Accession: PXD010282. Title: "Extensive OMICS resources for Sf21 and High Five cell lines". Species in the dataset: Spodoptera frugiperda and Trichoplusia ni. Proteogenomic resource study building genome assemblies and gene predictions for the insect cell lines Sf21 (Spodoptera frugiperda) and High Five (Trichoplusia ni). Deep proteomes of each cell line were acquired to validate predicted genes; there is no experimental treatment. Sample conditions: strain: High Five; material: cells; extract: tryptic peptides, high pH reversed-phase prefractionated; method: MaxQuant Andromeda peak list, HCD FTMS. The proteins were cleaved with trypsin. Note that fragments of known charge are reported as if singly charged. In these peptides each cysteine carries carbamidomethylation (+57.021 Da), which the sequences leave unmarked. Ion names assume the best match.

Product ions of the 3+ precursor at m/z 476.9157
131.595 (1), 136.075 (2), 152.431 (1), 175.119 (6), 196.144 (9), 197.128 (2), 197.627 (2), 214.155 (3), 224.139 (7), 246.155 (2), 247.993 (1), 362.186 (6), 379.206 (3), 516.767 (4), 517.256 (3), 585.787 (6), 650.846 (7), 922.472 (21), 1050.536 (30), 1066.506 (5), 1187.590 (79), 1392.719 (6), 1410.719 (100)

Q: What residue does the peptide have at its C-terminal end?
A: R = arginine.

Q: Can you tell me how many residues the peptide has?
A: Peptide length = 11 residues.

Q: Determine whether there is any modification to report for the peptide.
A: No modifications to list.

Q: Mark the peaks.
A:
- y1, 175.119
- y2, 246.155
- y7, 922.472
- y8, 1050.536
- y9, 1187.590
- y10^2+, 650.846
- b3, 379.206
- y8-H2O^2+, 516.767
- y8-NH3^2+, 517.256
- y9-NH3^2+, 585.787
- b2-H2O, 224.139
- b3-NH3, 362.186
- b8-H2O, 1066.506
- a2, 214.155
- immonium Y, 136.075

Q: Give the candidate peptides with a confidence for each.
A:
* QLHQYREEVAR	almost certain, 99%

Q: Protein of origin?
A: Homer protein homolog 2 isoform X1 (LOC118279157, A0A9R0DI12, Spodoptera frugiperda), residues 333 to 343; the same sequence is also encoded elsewhere (other genes: 2).

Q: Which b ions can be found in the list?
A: b3.

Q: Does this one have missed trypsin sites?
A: Uncut after R6; total 1.